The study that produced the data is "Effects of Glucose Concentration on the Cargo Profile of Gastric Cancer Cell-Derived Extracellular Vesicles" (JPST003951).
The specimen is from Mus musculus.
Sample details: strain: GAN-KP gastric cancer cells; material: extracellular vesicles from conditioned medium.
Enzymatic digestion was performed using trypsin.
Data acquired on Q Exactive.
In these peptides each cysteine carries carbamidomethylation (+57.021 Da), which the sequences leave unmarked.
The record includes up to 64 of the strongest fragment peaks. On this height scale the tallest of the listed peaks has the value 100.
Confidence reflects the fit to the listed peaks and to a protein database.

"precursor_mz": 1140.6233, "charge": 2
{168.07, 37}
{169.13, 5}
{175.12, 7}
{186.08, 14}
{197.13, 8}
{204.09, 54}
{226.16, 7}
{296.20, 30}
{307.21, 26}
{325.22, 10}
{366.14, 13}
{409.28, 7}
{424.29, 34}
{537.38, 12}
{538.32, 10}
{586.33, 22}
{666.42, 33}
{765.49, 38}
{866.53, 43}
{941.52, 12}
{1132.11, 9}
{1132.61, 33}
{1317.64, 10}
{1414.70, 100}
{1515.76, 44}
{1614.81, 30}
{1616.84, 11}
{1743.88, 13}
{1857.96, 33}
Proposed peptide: KPVVLEVTPGGFDQINPVTNR, 0.99
PTMs: none
Formula: C102H166N28O31
Theoretical neutral mass: 2279.2274 Da
Precursor error: +2.0 ppm
Share of listed intensity explained: 72%
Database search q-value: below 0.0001
Protein match: DnaJ heat shock protein family (Hsp40) member C13 (Dnajc13, D4AFX7)
Location: 126-146
Protein's organism: Mus musculus
Precursor neutral mass: 2279.232 Da
Assignments: 169.13 = int PV-CO | 175.12 = y(1) | 197.13 = int PV | 226.16 = b(2) | 296.20 = int PVV | 307.21 = b(3)-H2O | 325.22 = b(3) | 409.28 = int PVVL | 424.29 = b(4) | 537.38 = b(5) | 538.32 = int PVVLE | 586.33 = y(5) | 666.42 = b(6) | 765.49 = b(7) | 866.53 = b(8) | 941.52 = y(8) | 1132.11 = prec-NH3²⁺ | 1317.64 = y(12) | 1414.70 = y(13) | 1515.76 = y(14) | 1614.81 = y(15) | 1743.88 = y(16)